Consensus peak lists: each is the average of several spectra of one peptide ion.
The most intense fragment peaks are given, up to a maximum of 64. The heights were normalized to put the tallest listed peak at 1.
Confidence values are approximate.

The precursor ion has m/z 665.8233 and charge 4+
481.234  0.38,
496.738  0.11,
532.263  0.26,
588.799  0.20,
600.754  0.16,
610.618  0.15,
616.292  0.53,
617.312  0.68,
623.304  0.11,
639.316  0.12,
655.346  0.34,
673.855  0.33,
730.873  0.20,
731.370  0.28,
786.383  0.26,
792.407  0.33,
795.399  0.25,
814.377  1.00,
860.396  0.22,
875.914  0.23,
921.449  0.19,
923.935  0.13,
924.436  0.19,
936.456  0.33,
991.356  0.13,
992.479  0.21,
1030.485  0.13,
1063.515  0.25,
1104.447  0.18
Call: TLHEWFPC[Carbamidomethyl]ENLGIAAEHGYFLR
ID confidence: 0.99
Other candidates: none
Chemical formula: C123H174N32O33S; Intensity explained: 80%; Backbone bonds with an ion: 12 of 21
Ions assigned:
- b4+, 481.234
- y8++, 496.738
- y9++, 532.263
- y10++, 588.799
- b9++, 600.754
- y16+++, 616.292
- y11++, 617.312
- y5+, 655.346
- y12++, 673.855
- y13++, 730.873
- y13++ isotope, 731.370
- y14-H2O++, 786.383
- y6+, 792.407
- y14++, 795.399
- b6+, 814.377
- y7+, 921.449
- y16++, 923.935
- y16++ isotope, 924.436
- y8+, 992.479
- y9+, 1063.515

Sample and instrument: The sample was taken from Zea mays. Fragmentation: CID.